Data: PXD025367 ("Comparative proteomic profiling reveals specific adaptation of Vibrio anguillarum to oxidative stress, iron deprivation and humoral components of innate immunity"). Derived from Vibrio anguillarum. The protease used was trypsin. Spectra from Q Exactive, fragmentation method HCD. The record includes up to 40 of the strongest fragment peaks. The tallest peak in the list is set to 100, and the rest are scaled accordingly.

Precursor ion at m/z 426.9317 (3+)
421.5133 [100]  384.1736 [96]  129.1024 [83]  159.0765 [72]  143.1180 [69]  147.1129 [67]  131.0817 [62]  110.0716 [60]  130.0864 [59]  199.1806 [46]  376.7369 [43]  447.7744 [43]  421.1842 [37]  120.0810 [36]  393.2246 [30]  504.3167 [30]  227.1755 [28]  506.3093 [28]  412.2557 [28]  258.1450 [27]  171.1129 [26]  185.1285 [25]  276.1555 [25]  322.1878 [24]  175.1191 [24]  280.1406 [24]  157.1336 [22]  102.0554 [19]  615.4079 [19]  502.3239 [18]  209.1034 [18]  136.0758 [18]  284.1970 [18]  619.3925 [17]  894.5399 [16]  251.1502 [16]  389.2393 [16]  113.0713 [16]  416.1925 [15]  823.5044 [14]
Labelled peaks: y1-H2O 129.1024, b2 159.0765, internal-GL-CO 143.1180, y1 147.1129, a2 131.0817, imm. H 110.0716, y1-NH3 130.0864, internal-LL-CO 199.1806, y6^2 376.7369, y8^2 447.7744, internal-LAAH 393.2246, y9^2 504.3167, internal-LL 227.1755, y7^2 412.2557, y2-H2O 258.1450, internal-GL 171.1129, internal-LA 185.1285, y2 276.1555, internal-AHL 322.1878, internal-AAH 280.1406, internal-LA-CO 157.1336, imm. E 102.0554, y5 615.4079, y4 502.3239, internal-AH 209.1034, internal-GLL 284.1970, y8 894.5399, internal-HL 251.1502, y3 389.2393, y7 823.5044
Candidate: TGLLAAHLLLEK, 0.99
Elemental formula: C59H103N15O16 | Matched intensity: 73% | Backbone bonds with an ion: 10 of 11 | Order not fixed by the main ion series: T1-G2